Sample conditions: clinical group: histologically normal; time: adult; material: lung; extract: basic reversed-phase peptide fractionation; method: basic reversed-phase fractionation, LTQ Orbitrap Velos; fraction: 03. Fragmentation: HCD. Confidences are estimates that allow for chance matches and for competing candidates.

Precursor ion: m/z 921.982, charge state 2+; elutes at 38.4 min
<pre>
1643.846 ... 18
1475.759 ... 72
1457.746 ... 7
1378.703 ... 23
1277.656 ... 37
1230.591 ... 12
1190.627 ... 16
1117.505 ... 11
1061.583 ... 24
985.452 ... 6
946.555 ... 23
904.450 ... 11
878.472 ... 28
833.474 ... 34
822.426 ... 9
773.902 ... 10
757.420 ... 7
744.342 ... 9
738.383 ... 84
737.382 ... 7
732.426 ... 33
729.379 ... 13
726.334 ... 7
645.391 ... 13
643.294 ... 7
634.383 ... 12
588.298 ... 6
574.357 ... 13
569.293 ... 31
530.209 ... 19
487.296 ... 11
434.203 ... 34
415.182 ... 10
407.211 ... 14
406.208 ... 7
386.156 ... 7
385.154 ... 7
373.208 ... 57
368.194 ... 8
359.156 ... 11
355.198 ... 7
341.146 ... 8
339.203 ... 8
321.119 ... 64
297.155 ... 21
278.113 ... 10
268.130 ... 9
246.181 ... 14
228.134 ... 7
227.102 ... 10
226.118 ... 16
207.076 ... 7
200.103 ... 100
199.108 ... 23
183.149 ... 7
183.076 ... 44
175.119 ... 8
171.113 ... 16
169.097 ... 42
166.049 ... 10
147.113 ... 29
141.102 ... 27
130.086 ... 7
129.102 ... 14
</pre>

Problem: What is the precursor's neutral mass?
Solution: A neutral mass of 1841.949 Da follows from (m/z − 1.00728) × 2.

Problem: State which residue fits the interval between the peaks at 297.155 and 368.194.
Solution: The gap amounts to 71.039; the matching residue is alanine (A) at residue mass 71.037.

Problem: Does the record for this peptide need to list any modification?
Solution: No modifications to list.

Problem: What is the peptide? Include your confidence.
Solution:
* AQPAPTSEDLTSATNIVK | 99%

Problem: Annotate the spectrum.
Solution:
129.102 y1-H2O+
130.086 y1-NH3+
141.102 internal-PA-CO
147.113 y1+
169.097 internal-PA
171.113 internal-PT-CO
183.076 b2-NH3+
199.108 internal-PT
200.103 b2+
226.118 internal-QP
228.134 internal-NI
246.181 y2+
297.155 b3+
368.194 b4+
373.208 internal-LTSA
415.182 internal-PTSE
530.209 internal-PTSED
574.357 y5+
643.294 internal-PTSEDL
645.391 y6+
729.379 y14-H2O++
732.426 y7+
738.383 y14++
773.902 y15++
822.426 y16++
833.474 y8+
946.555 y9+
1061.583 y10+
1190.627 y11+
1277.656 y12+
1378.703 y13+
1457.746 y14-H2O+
1475.759 y14+
1643.846 y16+

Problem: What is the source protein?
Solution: Alpha-2-macroglobulin (A2M, P01023), residues 1219 to 1236.

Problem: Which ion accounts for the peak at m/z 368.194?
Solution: Ion: b4+. m/z: 368.194. Corresponds to the first 4 residues (AQPA), charge 1+.

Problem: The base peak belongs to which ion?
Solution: The ion at m/z 200.103 is b2+, corresponding to the first 2 residues (AQ), charge 1+.